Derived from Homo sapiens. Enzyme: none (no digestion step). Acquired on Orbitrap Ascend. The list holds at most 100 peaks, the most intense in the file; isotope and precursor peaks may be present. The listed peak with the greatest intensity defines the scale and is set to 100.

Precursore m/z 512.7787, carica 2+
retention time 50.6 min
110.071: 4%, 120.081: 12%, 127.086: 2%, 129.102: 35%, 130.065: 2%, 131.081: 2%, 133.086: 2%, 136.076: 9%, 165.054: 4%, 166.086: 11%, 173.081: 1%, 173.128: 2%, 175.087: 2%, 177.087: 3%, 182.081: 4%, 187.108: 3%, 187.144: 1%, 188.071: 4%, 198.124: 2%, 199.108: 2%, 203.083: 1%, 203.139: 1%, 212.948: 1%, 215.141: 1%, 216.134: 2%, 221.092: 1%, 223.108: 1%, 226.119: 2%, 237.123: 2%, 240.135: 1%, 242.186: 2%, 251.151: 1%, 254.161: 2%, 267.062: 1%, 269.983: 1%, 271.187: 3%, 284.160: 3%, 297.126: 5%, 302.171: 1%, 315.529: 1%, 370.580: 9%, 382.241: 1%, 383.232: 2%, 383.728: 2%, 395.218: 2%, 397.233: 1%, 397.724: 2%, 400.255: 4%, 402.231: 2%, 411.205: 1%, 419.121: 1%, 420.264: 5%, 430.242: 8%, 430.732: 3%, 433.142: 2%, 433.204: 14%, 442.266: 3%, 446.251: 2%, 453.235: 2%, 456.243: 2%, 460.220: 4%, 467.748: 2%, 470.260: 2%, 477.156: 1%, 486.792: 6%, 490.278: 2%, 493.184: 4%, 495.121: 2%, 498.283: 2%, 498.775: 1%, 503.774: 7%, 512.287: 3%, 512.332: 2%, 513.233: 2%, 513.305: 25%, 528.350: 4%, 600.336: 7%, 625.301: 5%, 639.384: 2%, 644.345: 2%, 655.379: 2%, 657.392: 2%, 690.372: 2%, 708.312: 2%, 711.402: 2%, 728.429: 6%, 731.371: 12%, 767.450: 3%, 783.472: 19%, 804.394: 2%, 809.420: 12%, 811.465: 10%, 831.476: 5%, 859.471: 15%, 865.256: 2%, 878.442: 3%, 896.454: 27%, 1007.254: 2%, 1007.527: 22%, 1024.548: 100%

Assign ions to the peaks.
y1 +F = 166.086, y2 +M = 297.126, y5 +KEA = 625.301, y7 +AL = 809.420, y8 +S = 896.454, b2 +KS = 216.134, b4 +AL = 400.255, b5 +K = 528.350, b6 +E = 657.392, b7 +A = 728.429, b8 +M = 859.471, b8^2 = 430.242, y8-H2O = 878.442, b2-H2O = 198.124, b2-NH3 = 199.108, b4-H2O = 382.241, b4-NH3 = 383.232, b6-H2O = 639.384, b7-NH3 = 711.402, a8 = 831.476, prec-H2O^2 = 503.774, prec = 1024.548, int(ALKE) = 442.266, int(KEAM) = 460.220, Imm-F = 120.081

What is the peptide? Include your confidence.
KSALKEAMF, 99%